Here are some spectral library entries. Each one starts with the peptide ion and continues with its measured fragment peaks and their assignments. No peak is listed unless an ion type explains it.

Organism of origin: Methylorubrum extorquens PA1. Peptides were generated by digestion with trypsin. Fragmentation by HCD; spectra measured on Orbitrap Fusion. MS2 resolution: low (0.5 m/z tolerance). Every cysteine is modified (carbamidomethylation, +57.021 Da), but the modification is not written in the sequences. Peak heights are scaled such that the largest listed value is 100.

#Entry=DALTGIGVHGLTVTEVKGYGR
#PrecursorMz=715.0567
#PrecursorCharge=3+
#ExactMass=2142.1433
|MZ|Intensity|ion|
|:-:|:-:|:-:|
|159.0|9|a2+|
|175.0|11|y1+|
|187.0|39|b2+|
|272.1|11|a3+|
|290.9|9|y5++|
|300.0|29|b3+|
|401.2|15|b4+|
|452.4|33|b10-H2O++ or y4+|
|582.0|44|y17+++|
|615.8|48|y18+++|
|631.2|10|y12-H2O++|
|640.7|9|y12++|
|653.4|63|y19+++|
|787.2|85|y15++|
|843.8|26|y16++|
|872.4|86|y17++|
|909.6|8|y8+|
|923.0|100|y18++|
|979.4|17|y19++|
Certainty: confident

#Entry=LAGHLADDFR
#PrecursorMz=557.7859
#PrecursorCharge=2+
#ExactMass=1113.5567
|MZ|Intensity|ion|
|:-:|:-:|:-:|
|157.2|9|a2+ or y1-H2O+|
|175.2|7|y1+|
|185.2|7|b2+|
|322.3|100|y2+|
|351.2|22|a4+|
|379.2|18|b4+|
|380.1|4|b4+ iso1|
|437.3|33|y3+|
|465.7|23|y8++|
|492.4|22|b5+|
|501.3|31|y9++|
|548.9|9|precursor-H2O++|
|552.3|17|y4+|
|563.5|9|b6+|
|623.3|43|y5+|
|624.3|5|y5+ iso1|
|736.5|37|y6+|
|737.4|7|y6+ iso1|
|793.6|16|b8+|
|930.6|10|y8+|
|931.5|3|y8+ iso1|
Certainty: confident

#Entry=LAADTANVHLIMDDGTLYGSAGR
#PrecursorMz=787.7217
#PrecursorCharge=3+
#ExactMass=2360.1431
|MZ|Intensity|ion|
|:-:|:-:|:-:|
|157.1|67|a2+ or y1-H2O+|
|185.1|100|b2+|
|256.1|11|b3+|
|371.4|9|b4+|
|390.5|22|y4+|
|447.3|35|y5+|
|448.3|11|y5+ iso1|
|610.4|50|y6+|
|723.5|22|y7+|
|782.1|9|precursor-H2O+++|
|824.6|12|y8+|
|910.3|29|y17++|
|1089.4|89|y21++|
|1119.8|9|b11+|
|1124.9|35|y22++|
Certainty: confident